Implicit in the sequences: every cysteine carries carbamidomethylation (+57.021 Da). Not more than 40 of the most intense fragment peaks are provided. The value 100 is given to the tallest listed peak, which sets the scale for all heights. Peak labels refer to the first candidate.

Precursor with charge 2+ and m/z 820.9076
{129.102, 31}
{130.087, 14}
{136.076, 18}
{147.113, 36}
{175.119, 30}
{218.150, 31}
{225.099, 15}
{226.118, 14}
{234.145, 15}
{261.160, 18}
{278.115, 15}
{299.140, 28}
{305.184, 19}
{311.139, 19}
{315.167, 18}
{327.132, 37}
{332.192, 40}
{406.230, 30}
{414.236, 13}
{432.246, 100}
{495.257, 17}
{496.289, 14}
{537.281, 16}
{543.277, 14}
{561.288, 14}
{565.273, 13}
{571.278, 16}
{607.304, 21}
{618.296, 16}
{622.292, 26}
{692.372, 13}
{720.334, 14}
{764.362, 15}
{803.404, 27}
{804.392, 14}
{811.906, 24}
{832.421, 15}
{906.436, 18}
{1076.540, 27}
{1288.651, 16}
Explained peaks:
y1 +K 147.113
y2 +A 218.150
y3 +S 305.184
y4 +T 406.230
y8 906.436
y10 +GI 1076.540
y11^2 +H 607.304
y14^2 +AQD 764.362
b5 565.273
b6 +G 622.292
b11^2 618.296
y1-18 129.102
y1-17 130.087
y13-17^2 720.334
b8-18 804.392
a5 537.281
parent-18^2 811.906
Best match: IAQDHGISFHETSAK - 0.99
Modified residues: none | Formula: C71H109N21O24 | Theoretical neutral mass: 1639.7954 Da | Precursor mass error: +3.2 ppm | Intensity explained: 41% | Bonds covered: 9 of 14 | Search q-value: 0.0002 | From protein: Ras-related protein Rab-10 (rab-10, Q94148) | Measured neutral mass: 1639.801 Da

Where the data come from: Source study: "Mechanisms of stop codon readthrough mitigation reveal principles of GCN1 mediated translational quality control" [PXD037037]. Species in the dataset: Caenorhabditis elegans and Homo sapiens. Peptides were generated by digestion with trypsin. Spectra from Q Exactive HF, fragmentation method HCD.